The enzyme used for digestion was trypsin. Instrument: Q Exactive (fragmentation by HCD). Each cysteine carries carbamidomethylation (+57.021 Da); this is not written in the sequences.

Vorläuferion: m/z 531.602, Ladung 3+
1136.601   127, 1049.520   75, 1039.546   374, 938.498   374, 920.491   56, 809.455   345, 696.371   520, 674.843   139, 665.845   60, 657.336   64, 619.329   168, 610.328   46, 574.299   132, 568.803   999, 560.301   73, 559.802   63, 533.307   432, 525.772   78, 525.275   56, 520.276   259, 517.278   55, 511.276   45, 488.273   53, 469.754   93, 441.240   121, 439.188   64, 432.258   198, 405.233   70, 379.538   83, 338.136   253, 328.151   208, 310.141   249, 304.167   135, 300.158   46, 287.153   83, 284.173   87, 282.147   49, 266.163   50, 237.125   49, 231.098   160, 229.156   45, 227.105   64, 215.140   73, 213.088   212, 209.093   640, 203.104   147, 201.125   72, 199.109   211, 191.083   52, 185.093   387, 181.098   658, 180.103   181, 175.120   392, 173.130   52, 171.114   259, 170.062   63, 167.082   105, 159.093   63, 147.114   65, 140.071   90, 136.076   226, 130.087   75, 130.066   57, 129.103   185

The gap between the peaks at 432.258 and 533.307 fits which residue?
Observed 101.049, residue mass 101.048, matched to threonine (T).

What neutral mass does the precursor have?
1591.784 Da, i.e. (m/z − 1.00728) × 3.

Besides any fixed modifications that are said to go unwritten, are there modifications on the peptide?
Modifications to report: none.

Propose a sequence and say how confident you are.
  EPETPTELYTKER - 99%

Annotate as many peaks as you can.
568.803 y9 2+, 209.093 b2-H2O, 696.371 y5, 533.307 y4, 175.120 y1, 1039.546 y8, 938.498 y7, 809.455 y6, 520.276 y8 2+, 338.136 b3-H2O, 136.076 imm. Y, 213.088 internal ET-H2O, 199.109 a2, 328.151 a3, 432.258 y3, 619.329 y10 2+, 231.098 internal ET, 203.104 internal ET-CO, 674.843 y11-H2O 2+, 304.167 y2, 1136.601 y9, 441.240 internal PTEL, 469.754 y7 2+, 560.301 y9-H2O 2+ 13C, 405.233 y6 2+, 227.105 b2, 439.188 b4-H2O, 559.802 y9-H2O 2+, 920.491 y7-H2O, 282.147 internal TPT-H2O, 300.158 internal TPT, 610.328 y10-H2O 2+, 511.276 y8-H2O 2+

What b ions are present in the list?
b2.

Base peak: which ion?
The ion y9 2+ accounts for m/z 568.803: the last 9 residues (PTELYTKER), charge 2+.

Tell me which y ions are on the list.
y1, y2, y3, y4, y5, y6, y7, y8, y9 and y10.